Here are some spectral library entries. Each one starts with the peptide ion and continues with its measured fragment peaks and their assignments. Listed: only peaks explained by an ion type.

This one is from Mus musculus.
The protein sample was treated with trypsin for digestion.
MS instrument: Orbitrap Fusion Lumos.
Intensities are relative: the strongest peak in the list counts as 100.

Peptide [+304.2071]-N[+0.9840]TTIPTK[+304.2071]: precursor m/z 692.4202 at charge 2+
[305.214,15.7] intact tag
[420.241,68.6] b1
[451.319,27.5] y1
[493.296,5.8] a2
[521.289,14.1] b2
[534.356,1.8] y2-H2O
[552.367,8.1] y2
[594.341,7.6] a3
[604.326,11.0] b3-H2O
[622.336,36.9] b3
[631.409,5.4] y3-H2O
[649.419,100.0] y3
[707.425,22.1] a4
[717.410,6.9] b4-H2O
[735.420,25.0] b4
[762.503,6.4] y4
[863.551,1.8] y5
[933.518,2.1] b6
[964.598,8.3] y6
Match probability: 99%

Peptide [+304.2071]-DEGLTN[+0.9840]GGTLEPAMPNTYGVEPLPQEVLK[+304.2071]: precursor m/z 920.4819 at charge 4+
[136.075,14.9] Y immonium
[141.102,9.1] int(PA-CO)
[169.097,14.4] int(PA)
[212.102,9.6] int(PN)
[226.118,20.9] int(PQ)
[227.102,15.9] int(EP)
[295.139,13.5] int(PNT-H2O)
[305.214,27.2] intact tag
[313.150,13.0] int(PNT)
[355.160,34.9] int(PQE)
[420.241,18.8] b1
[451.319,100.0] y1
[454.229,13.2] int(PQEV)
[549.284,6.9] b2
[564.403,66.5] y2
[606.304,24.0] b3
[663.472,23.9] y3
[691.394,10.5] a4
[719.389,49.0] b4
[792.513,21.9] y4
[802.426,12.4] b5-H2O
[820.436,33.3] b5
[903.540,8.5] y5-NH3
[935.462,29.5] b6
[1017.624,75.4] y6
[1049.506,11.6] b8
[1132.540,23.0] b9-H2O
[1150.552,11.3] b9
[1227.760,21.4] y8
[1263.638,7.6] b10
[1392.677,30.9] b11
Match probability: 98%

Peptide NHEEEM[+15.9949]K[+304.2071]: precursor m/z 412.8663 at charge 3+
[110.071,43.8] H immonium
[226.163,4.3] y1 2+
[235.082,10.8] b2-NH3
[252.109,12.9] b2
[305.214,55.9] intact tag
[364.125,2.7] b3-NH3
[381.151,6.0] b3
[451.319,100.0] y1
[510.193,5.0] b4
Match probability: 95%

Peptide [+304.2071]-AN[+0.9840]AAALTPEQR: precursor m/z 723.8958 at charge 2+
[175.118,23.9] y1
[286.150,12.7] y2-NH3
[303.177,23.8] y2
[305.214,100.0] intact tag
[348.257,9.8] a1
[491.278,23.4] b2
[512.245,15.9] y4-NH3
[529.272,15.6] y4
[562.318,10.2] b3
[633.352,10.5] b4
[704.390,12.8] b5
[885.478,10.9] y8
[956.514,71.7] y9
[1071.543,16.8] y10
Match probability: 99%